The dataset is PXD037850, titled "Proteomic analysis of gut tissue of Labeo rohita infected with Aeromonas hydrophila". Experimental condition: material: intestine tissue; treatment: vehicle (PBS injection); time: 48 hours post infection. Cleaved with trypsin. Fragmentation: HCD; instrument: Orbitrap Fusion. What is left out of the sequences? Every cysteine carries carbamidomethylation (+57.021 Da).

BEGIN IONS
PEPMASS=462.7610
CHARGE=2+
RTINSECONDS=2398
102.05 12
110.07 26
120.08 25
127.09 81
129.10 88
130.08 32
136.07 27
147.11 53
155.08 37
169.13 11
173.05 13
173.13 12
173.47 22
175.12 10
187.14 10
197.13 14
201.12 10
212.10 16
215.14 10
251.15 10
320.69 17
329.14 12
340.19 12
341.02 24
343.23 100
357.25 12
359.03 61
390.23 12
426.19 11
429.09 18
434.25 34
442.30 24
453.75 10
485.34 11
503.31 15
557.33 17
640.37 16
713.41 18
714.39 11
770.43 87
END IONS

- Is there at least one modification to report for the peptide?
  Negative.

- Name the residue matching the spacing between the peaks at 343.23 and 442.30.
  A residue mass of 99.07, that of valine (V), matches the observed gap of 99.07.

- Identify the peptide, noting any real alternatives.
  1. GPGGVDVPVK	99%

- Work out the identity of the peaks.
  343.23 y3 | 129.10 y1-H2O | 770.43 y8 | 127.09 a2 | 147.11 y1 | 155.08 b2 | 434.25 y9++ | 130.08 y1-NH3 | 442.30 y4 | 713.41 y7 | 557.33 y5 | 212.10 b3 | 197.13 internal-VP | 329.14 internal-GGVD | 426.19 internal-PGGVD | 169.13 internal-VP-CO | 453.75 prec-H2O++

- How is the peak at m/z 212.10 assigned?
  Ion b3 is the peak at m/z 212.10: the first 3 residues (GPG), charge 1+.